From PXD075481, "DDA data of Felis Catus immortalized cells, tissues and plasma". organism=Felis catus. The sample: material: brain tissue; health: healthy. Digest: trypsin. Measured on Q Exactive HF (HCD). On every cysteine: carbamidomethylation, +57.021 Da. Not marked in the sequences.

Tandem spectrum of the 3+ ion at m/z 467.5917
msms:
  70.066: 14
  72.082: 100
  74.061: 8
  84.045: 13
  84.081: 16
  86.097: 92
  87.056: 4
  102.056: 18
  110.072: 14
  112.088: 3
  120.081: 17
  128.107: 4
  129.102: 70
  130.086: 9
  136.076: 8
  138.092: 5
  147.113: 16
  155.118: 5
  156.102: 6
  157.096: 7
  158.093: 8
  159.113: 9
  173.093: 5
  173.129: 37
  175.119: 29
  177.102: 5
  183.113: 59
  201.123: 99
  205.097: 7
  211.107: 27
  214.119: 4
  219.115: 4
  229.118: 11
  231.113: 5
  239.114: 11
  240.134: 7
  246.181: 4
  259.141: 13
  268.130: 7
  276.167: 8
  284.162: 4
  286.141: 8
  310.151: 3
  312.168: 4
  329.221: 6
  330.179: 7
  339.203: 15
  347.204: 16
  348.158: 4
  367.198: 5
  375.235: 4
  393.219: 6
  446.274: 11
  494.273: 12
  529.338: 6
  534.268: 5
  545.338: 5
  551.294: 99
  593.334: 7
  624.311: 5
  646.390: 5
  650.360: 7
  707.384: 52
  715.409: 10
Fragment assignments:
immonium V	72.08
y1^2	74.06
immonium K-NH3	84.08
immonium L/I	86.10
immonium N	87.06
immonium H	110.07
y1-H2O	129.10
y1-NH3	130.09
y1	147.11
a2	173.13
b2-H2O	183.11
b2	201.12
internal TH	239.11
y2	246.18
b3-H2O	284.16
internal THA	310.15
y3-CH4SO	329.22
internal TVM(ox)	348.16
y3	393.22
y5-CH4SO	529.34
y5	593.33
b6	624.31
Candidate: SITHANALTVM(ox)VK (99%)
Calculated monoisotopic mass: 1399.7493 Da
Error: +2.8 ppm
Share of listed intensity explained: 53%
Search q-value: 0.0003
Protein match: Anion exchange protein (SLC4A1, A0ABI7ZBZ1)
Location: 779-791
Protein's organism: Felis catus
Neutral mass: 1399.753 Da
Order taken from the database: S1-I2, T3-N6, A7-L8, T9-V10
Probable second peptide in the scan: EVGVGFATR, charge 2, m/z 468.25; its peaks: y1 175.12, b2 229.12, y2 276.17, b3 286.14, y3 347.20, y4 494.27, y5 551.29, y6 650.36, y7 707.38